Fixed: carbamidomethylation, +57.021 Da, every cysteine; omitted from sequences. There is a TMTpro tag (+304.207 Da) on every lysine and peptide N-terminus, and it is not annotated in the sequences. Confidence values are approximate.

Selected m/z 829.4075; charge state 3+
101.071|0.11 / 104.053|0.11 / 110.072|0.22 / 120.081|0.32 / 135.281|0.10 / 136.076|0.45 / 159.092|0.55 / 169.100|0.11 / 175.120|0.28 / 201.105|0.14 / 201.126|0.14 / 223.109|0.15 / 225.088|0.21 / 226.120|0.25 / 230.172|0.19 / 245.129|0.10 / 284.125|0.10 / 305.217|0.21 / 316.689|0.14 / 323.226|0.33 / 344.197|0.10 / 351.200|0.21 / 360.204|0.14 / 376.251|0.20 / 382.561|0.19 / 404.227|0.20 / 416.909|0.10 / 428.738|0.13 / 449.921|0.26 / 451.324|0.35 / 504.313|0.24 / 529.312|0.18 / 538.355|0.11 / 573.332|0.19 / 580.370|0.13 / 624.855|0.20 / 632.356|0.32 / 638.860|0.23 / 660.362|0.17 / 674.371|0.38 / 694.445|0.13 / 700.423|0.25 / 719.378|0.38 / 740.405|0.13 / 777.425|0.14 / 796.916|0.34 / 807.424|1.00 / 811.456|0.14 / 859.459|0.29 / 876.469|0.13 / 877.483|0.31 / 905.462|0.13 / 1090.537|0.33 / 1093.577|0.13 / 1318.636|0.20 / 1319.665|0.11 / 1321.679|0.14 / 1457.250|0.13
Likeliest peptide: AQQSASYQPMPADPFAMVSR
Reliability: 90%
Elemental formula: C102[13C]7H169N27[15N]2O33S2 | Calculated mass: 2485.2055 Da | Intensity explained: 34% | Backbone bonds with an ion: 7 of 19 | Source protein: Angiomotin (Amot, Q8VHG2) | Taxon: Mus musculus | Observed mass: 2485.201 Da | Residues the ladder does not order: Q3-S6, Y7-Q8, P9-M10, P11-D13, P14-S19
Assigned peaks: {"175.12": "y(1) +R", "807.42": "y(7)", "1090.54": "y(10) +PAD", "1318.64": "y(12) +PM", "376.25": "b(1) +A", "504.31": "b(2) +Q", "877.48": "b(6)", "245.13": "y(2)-NH3", "344.20": "y(3)-NH3", "859.46": "b(6)-H2O", "284.13": "int. PAD", "101.07": "Imm-Q", "104.05": "Imm-M", "120.08": "Imm-F", "136.08": "Imm-Y", "305.22": "cleaved tag"}

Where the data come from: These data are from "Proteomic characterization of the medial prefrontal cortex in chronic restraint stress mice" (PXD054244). The sample analysed here came from Mus musculus. Conditions of this sample: material: medial prefrontal cortex. Proteins were cut into peptides with trypsin. Run on Orbitrap Fusion Lumos.